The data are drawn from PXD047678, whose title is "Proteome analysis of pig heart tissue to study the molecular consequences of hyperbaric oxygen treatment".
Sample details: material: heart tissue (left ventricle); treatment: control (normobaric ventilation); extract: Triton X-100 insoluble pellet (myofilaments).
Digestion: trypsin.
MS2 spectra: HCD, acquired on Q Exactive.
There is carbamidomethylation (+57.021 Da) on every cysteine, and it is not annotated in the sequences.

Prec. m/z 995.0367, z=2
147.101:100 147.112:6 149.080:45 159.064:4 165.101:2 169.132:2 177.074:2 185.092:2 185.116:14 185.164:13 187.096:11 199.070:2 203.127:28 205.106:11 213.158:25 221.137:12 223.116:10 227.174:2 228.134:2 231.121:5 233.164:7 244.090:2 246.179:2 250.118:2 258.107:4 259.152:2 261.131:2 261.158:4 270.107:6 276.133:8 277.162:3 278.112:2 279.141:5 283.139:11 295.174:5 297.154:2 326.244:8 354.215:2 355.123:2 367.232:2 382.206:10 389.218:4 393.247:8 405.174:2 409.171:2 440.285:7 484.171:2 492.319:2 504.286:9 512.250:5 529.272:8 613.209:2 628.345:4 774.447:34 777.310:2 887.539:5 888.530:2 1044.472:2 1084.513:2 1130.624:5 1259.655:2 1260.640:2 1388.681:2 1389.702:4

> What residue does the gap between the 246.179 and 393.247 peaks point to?
A gap of 147.068 fits phenylalanine (F), residue mass 147.068.

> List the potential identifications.
VLIFQEENEIPANVFVK
P(correct): 99%

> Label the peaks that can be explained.
147.112	y1
246.179	y2
393.247	y3
492.319	y4
774.447	y7
887.539	y8
1130.624	y10
1259.655	y11
213.158	b2
326.244	b3
185.164	a2
283.139	int PAN
382.206	int PANV
389.218	int IFQ
405.174	int FQE
529.272	int PANVF
628.345	int PANVFV

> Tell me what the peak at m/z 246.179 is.
That's y2 at m/z 246.179, in other words the last 2 residues (VK), charge 1+.

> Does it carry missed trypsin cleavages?
None were missed.

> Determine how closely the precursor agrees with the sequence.
The error is -1.5 ppm, given a calculated m/z of 995.0382.

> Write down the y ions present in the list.
y1, y2, y3, y4, y7, y8, y10 and y11.